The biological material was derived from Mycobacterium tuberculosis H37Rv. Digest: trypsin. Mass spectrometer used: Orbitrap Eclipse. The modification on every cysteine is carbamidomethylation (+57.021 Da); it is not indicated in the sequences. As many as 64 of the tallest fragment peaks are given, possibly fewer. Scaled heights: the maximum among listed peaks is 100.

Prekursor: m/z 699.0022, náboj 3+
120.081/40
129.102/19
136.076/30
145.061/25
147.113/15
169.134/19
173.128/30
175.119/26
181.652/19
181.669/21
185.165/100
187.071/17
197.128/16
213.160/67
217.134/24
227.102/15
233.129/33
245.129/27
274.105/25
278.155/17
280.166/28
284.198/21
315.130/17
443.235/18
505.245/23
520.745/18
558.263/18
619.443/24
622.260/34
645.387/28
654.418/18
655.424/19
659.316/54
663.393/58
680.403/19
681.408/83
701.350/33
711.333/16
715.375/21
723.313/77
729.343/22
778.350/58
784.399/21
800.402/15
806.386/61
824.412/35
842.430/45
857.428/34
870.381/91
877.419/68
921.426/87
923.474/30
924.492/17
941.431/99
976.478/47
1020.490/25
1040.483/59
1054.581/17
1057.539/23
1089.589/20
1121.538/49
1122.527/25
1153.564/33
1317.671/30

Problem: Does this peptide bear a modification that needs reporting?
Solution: Yes. Mods: oxidation on M14.

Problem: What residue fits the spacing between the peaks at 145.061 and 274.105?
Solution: The observed gap, 129.044, agrees with the residue mass of glutamate (E), 129.043.

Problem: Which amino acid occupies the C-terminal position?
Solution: The residue is lysine (K).

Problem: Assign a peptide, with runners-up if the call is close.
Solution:
* SGEPFPYPVTVGYM[Oxidation]YIMK	fairly high

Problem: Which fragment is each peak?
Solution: {"147.113": "y(1)", "278.155": "y(2)", "701.350": "y(5)", "921.426": "y(7)", "1020.490": "y(8)", "1121.538": "y(9)", "1317.671": "y(11)", "145.061": "b(2)", "274.105": "b(3)", "778.350": "b(7)", "129.102": "y(1)-H2O", "800.402": "y(6)-CH4SO", "857.428": "y(7)-CH4SO", "1057.539": "y(9)-CH4SO", "120.081": "immonium F", "136.076": "immonium Y"}
Likely interfering peptide: LVAAGDVDTVIVAFTDM[Oxidation]QGR [z=3] - y(1) 175.119, b(2) 213.160, b(3) 284.198, y(5) 622.260, y(6) 723.313, b(9) 842.430, y(7) 870.381, y(9) 1040.483, b(11) 1054.581, y(10) 1153.564